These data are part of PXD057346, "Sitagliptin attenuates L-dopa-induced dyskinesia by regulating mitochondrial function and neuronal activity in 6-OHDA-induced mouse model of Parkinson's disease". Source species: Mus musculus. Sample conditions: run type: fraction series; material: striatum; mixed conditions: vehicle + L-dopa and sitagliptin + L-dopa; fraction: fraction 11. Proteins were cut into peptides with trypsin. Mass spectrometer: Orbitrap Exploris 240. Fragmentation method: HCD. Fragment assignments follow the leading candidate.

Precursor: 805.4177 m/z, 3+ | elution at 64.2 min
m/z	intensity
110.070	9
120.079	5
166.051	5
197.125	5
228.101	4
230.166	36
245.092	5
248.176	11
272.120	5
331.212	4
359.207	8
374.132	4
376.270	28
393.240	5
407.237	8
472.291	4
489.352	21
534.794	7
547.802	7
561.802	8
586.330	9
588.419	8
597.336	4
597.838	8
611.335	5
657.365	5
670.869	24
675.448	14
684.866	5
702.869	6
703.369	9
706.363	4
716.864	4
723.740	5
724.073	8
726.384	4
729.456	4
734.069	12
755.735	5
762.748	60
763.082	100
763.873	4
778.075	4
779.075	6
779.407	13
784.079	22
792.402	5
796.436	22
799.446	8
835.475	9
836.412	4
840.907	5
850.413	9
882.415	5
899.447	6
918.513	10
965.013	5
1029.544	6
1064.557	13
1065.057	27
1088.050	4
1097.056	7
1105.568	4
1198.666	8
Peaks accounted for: y1 +K[+229.1629] at 376.270 | y2 +L at 489.352 | y3 +V at 588.419 | y4 +S at 675.448 | y5 +C[+57.0215] at 835.475 | b1 +[+229.1629]-E at 359.207 | b2 +L at 472.291 | b3 +N at 586.330 | b4 +A at 657.365 | b5++ +R at 407.237 | b10++ at 716.864 | y6-CH4SO at 918.513 | b5-NH3 at 796.436 | a1 at 331.212 | parent-CH4SO+++ at 784.079 | internal PM[+15.9949]E at 374.132 | immonium F at 120.079 | whole tag at 230.166
Best candidate: [+229.1629]-ELNARPM[+15.9949]EVFM[+15.9949]C[+57.0215]SVLK[+229.1629], 99%
Formula: C99[13C]8H178N24[15N]2O30S3
Theoretical neutral mass: 2413.2573 Da
Mass error: -10.8 ppm
Intensity explained: 32%
Source protein: Small COPII coat GTPase SAR1A (Sar1a, P36536)
Location: 167-182
Species: Mus musculus
Order not shown by the fragments: P6-F10